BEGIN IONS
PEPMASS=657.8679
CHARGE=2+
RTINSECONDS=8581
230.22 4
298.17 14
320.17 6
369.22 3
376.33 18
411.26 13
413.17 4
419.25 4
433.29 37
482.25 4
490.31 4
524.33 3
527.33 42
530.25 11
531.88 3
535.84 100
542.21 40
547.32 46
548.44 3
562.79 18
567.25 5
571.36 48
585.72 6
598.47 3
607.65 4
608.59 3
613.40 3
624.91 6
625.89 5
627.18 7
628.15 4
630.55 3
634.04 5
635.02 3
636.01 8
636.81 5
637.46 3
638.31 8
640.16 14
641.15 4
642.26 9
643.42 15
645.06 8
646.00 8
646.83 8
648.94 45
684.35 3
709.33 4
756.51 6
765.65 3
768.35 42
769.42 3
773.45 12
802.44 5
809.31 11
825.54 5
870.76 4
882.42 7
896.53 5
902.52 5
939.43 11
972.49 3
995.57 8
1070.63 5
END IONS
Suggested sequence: (ac)-MAPAEILNGK(tmt) (confidence 0.99)
Bond coverage: 7 of 9
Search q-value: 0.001
Source protein: C-1-tetrahydrofolate synthase, cytoplasmic (MTHFD1, P11586)
Residues: 1-10
Taxon: Homo sapiens
Order taken from the database: P3-A4
Annotation: 376.33 y1+ | 433.29 y2+ | 547.32 y3+ | 773.45 y5+ | 902.52 y6+ | 1070.63 y8+ | 535.84 y8++ | 571.36 y9++ | 413.17 b4+ | 542.21 b5+ | 768.35 b7+ | 882.42 b8+ | 939.43 b9+ | 530.25 y3-NH3+ | 643.42 y4-NH3+ | 756.51 y5-NH3+ | 638.31 b6-NH3+ | 648.94 prec-H2O++ | 548.44 y3+ 13C | 769.42 b7+ 13C

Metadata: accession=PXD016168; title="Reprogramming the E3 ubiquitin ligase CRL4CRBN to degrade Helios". In terms of species, the sample is from Homo sapiens. Sample conditions: run type: fraction series; strain: Jurkat; material: cells; health: T-cell acute lymphoblastic leukemia cell line; time: 4 hours; tmt channels: vehicle (DMSO) x3, ALV1 1 µM, ALV2 1 µM; fraction: 6. Proteins were cut into peptides with trypsin. These are CID spectra acquired on Orbitrap Fusion Lumos. Fragment tolerance: 0.5 m/z.